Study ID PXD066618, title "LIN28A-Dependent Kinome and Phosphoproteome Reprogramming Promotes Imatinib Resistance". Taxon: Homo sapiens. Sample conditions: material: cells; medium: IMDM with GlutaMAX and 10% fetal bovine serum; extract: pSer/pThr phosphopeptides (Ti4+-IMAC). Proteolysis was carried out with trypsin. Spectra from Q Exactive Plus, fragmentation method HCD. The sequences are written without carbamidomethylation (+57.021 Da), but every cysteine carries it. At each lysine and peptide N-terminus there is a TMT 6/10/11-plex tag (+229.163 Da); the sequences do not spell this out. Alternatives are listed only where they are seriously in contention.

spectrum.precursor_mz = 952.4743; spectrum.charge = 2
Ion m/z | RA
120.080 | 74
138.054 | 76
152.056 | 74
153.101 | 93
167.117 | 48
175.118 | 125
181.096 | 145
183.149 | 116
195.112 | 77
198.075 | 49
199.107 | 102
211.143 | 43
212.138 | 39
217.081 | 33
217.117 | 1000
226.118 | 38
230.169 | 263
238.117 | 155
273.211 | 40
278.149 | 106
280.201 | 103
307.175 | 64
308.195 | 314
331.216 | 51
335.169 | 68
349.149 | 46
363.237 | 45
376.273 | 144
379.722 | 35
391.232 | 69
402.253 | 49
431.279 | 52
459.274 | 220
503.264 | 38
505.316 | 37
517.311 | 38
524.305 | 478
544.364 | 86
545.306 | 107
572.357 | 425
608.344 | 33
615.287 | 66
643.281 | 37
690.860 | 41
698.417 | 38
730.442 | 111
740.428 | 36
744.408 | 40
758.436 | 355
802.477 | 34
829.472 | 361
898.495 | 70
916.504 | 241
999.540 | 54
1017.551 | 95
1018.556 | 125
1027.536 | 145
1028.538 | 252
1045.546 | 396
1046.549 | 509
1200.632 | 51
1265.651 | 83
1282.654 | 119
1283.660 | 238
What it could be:
* TQLWASEPGT(ph)PPLPT: high
PTMs: phosphorylation on T10 | Formula: C81[13C]4H132N18[15N]O28P | Calculated monoisotopic mass: 1902.9331 Da | Precursor mass error: +0.5 ppm | Intensity explained: 67% | Cleavage: one end was not made by the enzyme | Residues the ladder does not order: P8-T10, P11-L13, P14-T15
What each peak is: PP-CO internal = 167.117; PL-CO internal = 183.149; PP internal = 195.112; y(2)-H2O = 199.107; PL internal = 211.143; SE internal = 217.081; y(2) = 217.117; cleaved tag = 230.169; PPL internal = 308.195; b(1) = 331.216; a(2) = 431.279; b(2) = 459.274; y(5) = 524.305; a(3) = 544.364; b(3) = 572.357; PGT(ph)PPL internal = 643.281; a(4) = 730.442; b(4)-H2O = 740.428; b(4) = 758.436; b(5) = 829.472; b(6)-H2O = 898.495; b(6) = 916.504; a(7) = 1017.551; b(7)-H2O = 1027.536; b(7) = 1045.546; b(7) M+1 = 1046.549; b(10)-H3PO4 = 1282.654